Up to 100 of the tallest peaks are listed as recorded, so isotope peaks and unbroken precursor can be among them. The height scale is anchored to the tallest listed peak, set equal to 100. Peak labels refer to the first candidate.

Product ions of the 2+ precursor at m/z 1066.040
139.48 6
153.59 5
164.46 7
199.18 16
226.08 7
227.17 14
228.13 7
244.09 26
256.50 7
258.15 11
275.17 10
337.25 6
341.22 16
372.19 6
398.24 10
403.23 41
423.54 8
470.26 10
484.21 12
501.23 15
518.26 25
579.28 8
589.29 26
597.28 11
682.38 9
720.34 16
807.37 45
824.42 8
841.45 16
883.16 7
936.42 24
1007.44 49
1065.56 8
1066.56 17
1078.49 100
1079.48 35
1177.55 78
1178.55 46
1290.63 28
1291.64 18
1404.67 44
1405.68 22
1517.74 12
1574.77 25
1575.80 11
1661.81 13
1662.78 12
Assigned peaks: {"275.17": "y2", "403.23": "y4", "518.26": "y5", "589.29": "y6", "720.34": "y7", "807.37": "y8", "936.42": "y9", "1007.44": "y10", "1078.49": "y11", "1177.55": "y12", "1290.63": "y13", "1404.67": "y14", "1517.74": "y15", "1574.77": "y16", "1661.81": "y17", "227.17": "b2", "341.22": "b3", "470.26": "b4", "841.45": "b8", "258.15": "y2-NH3", "501.23": "y5-NH3", "597.28": "b6-NH3", "824.42": "b8-NH3", "199.18": "a2", "226.08": "int NE-H2O", "228.13": "int LN", "244.09": "int NE", "372.19": "int SGLN", "398.24": "int GLNI", "1178.55": "y12 13C", "1291.64": "y13 13C", "1405.68": "y14 13C"}
Proposed peptide: ILNESGLNIVAAESMADGAQK (near certain, 99%)
Modified residues: none | Formula: C89H151N25O33S | Calculated monoisotopic mass: 2130.0627 Da | Bond coverage: 17 of 20 | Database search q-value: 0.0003 | Measured neutral mass: 2130.065 Da

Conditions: Enzyme used for proteolysis: trypsin. For these measurements the instrument was Q Exactive HF and fragmentation was done by HCD.